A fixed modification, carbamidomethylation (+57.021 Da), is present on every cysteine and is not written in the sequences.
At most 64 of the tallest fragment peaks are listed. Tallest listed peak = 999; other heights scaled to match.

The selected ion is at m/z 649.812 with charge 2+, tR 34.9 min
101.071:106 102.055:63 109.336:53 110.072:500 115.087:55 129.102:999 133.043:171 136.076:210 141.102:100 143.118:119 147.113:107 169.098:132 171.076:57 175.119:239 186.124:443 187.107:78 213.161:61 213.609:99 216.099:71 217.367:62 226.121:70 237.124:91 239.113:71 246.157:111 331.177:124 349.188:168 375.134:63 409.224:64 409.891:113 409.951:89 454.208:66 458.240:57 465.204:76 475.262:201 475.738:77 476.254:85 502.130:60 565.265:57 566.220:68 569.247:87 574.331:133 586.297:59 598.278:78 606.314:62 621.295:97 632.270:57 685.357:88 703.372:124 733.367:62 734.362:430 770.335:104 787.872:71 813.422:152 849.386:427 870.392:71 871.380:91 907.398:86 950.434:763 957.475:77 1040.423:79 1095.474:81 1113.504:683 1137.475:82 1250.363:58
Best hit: GKYTDCVTQAR
ID confidence: 99%
Modifications: only the fixed ones
Elemental formula: C53H87N17O19S
Theoretical neutral mass: 1297.6085 Da
Explained intensity: 51%
Bond coverage: 9 of 10
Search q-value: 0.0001
Order taken from the database: T8-Q9
Peaks accounted for:
175.119 y1
246.157 y2
475.262 y4
574.331 y5
734.362 y6
849.386 y7
950.434 y8
1113.504 y9
621.295 y10++
186.124 b2
349.188 b3
565.265 b5
458.240 y4-NH3
1095.474 y9-H2O
169.098 b2-NH3
331.177 b3-H2O
907.398 b8-H2O
454.208 b8-H2O++
375.134 int DCV
101.071 Imm-Q
133.043 Imm-C(cam)
136.076 Imm-Y

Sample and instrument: Species sampled: Dreissena rostriformis bugensis. Recorded for this sample: material: digestive gland. Protease: trypsin. The mass spectrometer used for acquisition was Q Exactive HF-X.